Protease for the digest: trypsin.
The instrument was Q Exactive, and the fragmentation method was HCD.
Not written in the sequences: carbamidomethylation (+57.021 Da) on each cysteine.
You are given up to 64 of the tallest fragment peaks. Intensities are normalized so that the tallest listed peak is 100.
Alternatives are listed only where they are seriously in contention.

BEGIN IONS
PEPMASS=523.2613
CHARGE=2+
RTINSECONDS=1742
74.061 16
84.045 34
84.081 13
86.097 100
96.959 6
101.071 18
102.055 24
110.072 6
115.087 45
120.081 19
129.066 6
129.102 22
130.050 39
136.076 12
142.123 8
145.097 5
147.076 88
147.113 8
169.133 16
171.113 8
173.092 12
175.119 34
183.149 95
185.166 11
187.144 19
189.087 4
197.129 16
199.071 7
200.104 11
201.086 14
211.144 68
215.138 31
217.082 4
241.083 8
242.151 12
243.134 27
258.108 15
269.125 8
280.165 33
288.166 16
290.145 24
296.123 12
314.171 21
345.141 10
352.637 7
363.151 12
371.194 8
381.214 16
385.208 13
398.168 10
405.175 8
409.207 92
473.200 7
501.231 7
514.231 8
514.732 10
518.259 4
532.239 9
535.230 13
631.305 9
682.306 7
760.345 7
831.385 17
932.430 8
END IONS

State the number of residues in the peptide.
10 residues.

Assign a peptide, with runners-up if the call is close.
LEAAVAQSEQ
Conf.: confident, 99%

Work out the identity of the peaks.
147.076: y1, 363.151: y3, 932.430: y9, 243.134: b2, 314.171: b3, 385.208: b4, 129.066: y1-H2O, 130.050: y1-NH3, 258.108: y2-H2O, 345.141: y3-H2O, 473.200: y4-H2O, 215.138: a2, 242.151: int. AAV, 371.194: int. EAAV, 84.045: imm(E-H2O), 86.097: imm(L/I), 101.071: imm(Q), 102.055: imm(E)

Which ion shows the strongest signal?
m/z 86.097 corresponds to imm(L/I), i.e. the immonium ion of leucine or isoleucine.

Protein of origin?
Keratin, type II cuticular Hb3 (KRT83, P78385), residues 351 to 360 (other genes whose proteins hold it: 3).